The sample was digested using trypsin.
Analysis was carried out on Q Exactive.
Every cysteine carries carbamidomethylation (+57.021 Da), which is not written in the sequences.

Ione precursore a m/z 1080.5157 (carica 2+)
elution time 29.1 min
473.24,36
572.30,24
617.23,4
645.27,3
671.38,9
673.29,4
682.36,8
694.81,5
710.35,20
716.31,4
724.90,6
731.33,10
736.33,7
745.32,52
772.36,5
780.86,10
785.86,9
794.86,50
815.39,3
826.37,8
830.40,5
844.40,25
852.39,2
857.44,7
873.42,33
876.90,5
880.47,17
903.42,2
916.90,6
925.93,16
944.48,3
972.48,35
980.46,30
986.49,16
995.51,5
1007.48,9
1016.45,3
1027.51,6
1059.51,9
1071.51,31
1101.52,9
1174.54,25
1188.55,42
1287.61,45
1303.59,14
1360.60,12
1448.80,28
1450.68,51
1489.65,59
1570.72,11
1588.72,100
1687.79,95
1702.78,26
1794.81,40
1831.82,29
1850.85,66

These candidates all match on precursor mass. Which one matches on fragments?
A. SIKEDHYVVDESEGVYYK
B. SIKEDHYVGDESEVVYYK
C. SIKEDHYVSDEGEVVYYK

Answer: C

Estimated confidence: 0.99
Identified fragments: 473.24 y3; 572.30 y4; 671.38 y5; 682.36 a6; 710.35 b6; 736.33 b13-H2O++; 745.32 b13++; 785.86 b14-H2O++; 794.86 b14++; 844.40 b15++; 857.44 y7; 873.42 b7; 925.93 b16++; 972.48 b8; 980.46 y16++; 986.49 y8; 1059.51 b9; 1071.51 precursor-H2O++; 1101.52 y9; 1174.54 b10; 1188.55 y10; 1287.61 y11; 1303.59 b11; 1360.60 b12; 1450.68 y12; 1489.65 b13; 1570.72 b14-H2O; 1588.72 b14; 1687.79 b15; 1702.78 y14; 1831.82 y15; 1850.85 b16